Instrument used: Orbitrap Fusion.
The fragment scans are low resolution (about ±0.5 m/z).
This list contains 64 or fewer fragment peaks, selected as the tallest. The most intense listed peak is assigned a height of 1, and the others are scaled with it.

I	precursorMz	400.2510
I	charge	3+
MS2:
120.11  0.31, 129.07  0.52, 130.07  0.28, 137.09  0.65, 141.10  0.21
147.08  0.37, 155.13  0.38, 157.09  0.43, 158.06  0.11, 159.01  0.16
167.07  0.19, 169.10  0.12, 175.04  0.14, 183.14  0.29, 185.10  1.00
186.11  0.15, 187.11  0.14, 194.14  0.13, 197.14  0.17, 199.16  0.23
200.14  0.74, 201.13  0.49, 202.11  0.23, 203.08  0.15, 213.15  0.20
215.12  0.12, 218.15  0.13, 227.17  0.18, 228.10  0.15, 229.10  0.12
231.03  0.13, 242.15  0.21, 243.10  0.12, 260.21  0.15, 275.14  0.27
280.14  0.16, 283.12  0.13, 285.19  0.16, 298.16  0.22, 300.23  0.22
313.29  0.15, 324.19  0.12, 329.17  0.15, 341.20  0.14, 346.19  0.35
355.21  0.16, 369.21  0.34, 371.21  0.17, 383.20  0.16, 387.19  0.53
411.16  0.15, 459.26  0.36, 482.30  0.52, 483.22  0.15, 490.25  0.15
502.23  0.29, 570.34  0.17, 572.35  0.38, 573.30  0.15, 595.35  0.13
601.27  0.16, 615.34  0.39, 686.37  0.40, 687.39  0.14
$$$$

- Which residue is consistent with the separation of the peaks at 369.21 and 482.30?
  The residue matching the gap of 113.09 is leucine or isoleucine (L/I), residue mass 113.08.

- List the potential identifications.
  {"GK(+8)PANQLLALR(+10)": "99%"}

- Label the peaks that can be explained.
  y1 at 185.10 | y3 at 369.21 | y4 at 482.30 | y5 at 595.35 | b2 at 194.14 | y1-H2O at 167.07 | y2 or y5++ at 298.16 | y4 iso1 at 483.22